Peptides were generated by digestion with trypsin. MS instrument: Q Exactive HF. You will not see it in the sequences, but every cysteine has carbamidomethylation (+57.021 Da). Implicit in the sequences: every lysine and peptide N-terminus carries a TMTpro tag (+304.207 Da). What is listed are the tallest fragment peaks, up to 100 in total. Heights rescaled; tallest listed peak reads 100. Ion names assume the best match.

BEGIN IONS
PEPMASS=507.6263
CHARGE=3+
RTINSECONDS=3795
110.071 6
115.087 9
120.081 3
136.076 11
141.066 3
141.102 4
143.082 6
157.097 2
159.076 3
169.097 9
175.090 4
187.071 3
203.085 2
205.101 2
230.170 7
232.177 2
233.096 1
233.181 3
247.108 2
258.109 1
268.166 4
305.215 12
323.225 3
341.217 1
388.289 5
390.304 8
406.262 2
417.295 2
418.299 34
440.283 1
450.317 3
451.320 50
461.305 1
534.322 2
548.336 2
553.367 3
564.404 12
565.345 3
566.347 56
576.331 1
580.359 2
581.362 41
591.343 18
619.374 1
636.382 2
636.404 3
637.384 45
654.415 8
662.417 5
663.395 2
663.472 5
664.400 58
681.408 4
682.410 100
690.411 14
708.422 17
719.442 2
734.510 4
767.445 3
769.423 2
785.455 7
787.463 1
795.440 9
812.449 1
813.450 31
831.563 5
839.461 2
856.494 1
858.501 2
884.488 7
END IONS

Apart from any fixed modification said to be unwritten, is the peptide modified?
No.

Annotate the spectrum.
| m/z | ion |
|---|---|
| 451.320 | y1 |
| 566.347 | y2 |
| 637.384 | y3 |
| 708.422 | y4 |
| 839.461 | y5 |
| 418.299 | b1 |
| 581.362 | b2 |
| 682.410 | b3 |
| 813.450 | b4 |
| 884.488 | b5 |
| 548.336 | y2-H2O |
| 619.374 | y3-H2O |
| 690.411 | y4-H2O |
| 664.400 | b3-H2O |
| 795.440 | b4-H2O |
| 390.304 | a1 |
| 553.367 | a2 |
| 654.415 | a3 |
| 785.455 | a4 |
| 856.494 | a5 |
| 115.087 | AA-CO internal |
| 143.082 | AA internal |
| 159.076 | AD-CO internal |
| 175.090 | MA-CO internal |
| 187.071 | AD internal |
| 203.085 | MA internal |
| 205.101 | TM-CO internal |
| 233.096 | TM internal |
| 258.109 | AAD internal |
| 136.076 | Imm-Y |
| 305.215 | cleaved tag |

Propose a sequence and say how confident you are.
IYTMAADK (0.99)

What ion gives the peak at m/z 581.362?
What appears at m/z 581.362 is b2, namely the first 2 residues (IY), charge 1+.

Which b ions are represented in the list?
b1, b2, b3, b4 and b5.